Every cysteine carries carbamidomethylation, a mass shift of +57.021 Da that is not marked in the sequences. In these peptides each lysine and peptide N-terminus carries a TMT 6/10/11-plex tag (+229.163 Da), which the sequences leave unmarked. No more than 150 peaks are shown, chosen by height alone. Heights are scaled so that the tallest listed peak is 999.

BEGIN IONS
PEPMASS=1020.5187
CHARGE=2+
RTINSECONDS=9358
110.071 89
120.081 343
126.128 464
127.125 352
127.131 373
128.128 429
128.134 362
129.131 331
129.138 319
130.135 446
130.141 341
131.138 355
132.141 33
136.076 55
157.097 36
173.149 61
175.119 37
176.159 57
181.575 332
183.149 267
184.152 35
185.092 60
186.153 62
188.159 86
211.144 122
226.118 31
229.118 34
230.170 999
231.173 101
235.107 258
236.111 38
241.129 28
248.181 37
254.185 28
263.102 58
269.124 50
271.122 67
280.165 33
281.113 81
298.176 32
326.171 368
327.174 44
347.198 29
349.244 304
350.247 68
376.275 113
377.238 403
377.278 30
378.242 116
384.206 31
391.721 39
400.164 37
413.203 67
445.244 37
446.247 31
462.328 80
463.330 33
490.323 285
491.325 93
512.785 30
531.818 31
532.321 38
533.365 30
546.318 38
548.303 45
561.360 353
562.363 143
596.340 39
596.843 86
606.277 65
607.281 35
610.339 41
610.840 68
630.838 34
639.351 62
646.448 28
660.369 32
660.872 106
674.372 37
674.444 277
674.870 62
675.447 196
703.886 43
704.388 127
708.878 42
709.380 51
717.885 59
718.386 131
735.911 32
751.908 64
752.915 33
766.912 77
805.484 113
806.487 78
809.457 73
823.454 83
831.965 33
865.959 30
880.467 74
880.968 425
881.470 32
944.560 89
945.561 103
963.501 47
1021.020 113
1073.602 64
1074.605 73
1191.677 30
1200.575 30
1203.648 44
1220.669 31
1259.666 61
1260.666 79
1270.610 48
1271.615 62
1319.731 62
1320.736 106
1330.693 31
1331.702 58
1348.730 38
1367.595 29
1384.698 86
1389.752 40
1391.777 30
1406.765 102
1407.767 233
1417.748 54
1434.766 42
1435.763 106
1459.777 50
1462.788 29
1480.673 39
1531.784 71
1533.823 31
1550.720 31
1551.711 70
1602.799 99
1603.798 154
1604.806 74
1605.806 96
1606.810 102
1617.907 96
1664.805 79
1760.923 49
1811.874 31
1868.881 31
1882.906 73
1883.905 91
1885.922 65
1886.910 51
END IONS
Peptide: FLALMREEGASPLDFD
Estimated confidence: 99%
Could also be: none found
PTMs: only the fixed ones
Chemical formula: C89[13C]4H143N20[15N]O28S
Calculated monoisotopic mass: 2039.0237 Da
Error: -0.4 ppm
Bond coverage: 9 of 15
Source protein: Vesicle-fusing ATPase (Nsf, P46460)
Residues: 729-744
Explained peaks: imm(F) 120.081, reporter ion 126.128, reporter ion 127.125, reporter ion 127.131, reporter ion 128.128, reporter ion 128.134, reporter ion 129.131, reporter ion 129.138, reporter ion 130.135, reporter ion 130.141, reporter ion 131.138, reporter ion M+1 132.141, intact tag 230.170, intact tag M+1 231.173, y2-H2O 263.102, SPL-H2O internal 280.165, y2 281.113, SPL internal 298.176, PLD internal 326.171, PLD internal M+1 327.174, a1 349.244, a1 M+1 350.247, b1 377.238, b1 M+1 378.242, SPLD internal 413.203, a2 462.328, a2 M+1 463.330, b2 490.323, b2 M+1 491.325, a3 533.365, b3 561.360, b3 M+1 562.363, y5 606.277, y5 M+1 607.281, b8²⁺ 610.339, a4 646.448, b10²⁺ 674.372, b4 674.444, b4 M+1 675.447, b11-H2O²⁺ 708.878, b11-H2O²⁺ M+1 709.380, b11²⁺ 717.885, b5 805.484, b5 M+1 806.487, b14²⁺ 880.467, b6-NH3 944.560, b6-NH3 M+1 945.561, b7-NH3 1073.602, b7-NH3 M+1 1074.605, b9-NH3 1259.666, b9-NH3 M+1 1260.666, b10-NH3 1330.693, a11 1406.765, b11 1434.766, y14 1550.720

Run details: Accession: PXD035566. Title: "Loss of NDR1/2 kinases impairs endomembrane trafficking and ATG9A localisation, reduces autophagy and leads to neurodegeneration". The sample was obtained from Mus musculus. Recorded for this sample: strain: C57BL/6J background; material: hippocampus; time: postnatal day 20; extract: total proteome (phospho-enrichment flow-through), high-pH reversed-phase fraction; tmt mix: 5 control and 5 Ndr1/2 double knockout hippocampi; fraction: high-pH fraction 4. The sample was digested using trypsin. Instrument: Orbitrap Eclipse (fragmentation by HCD).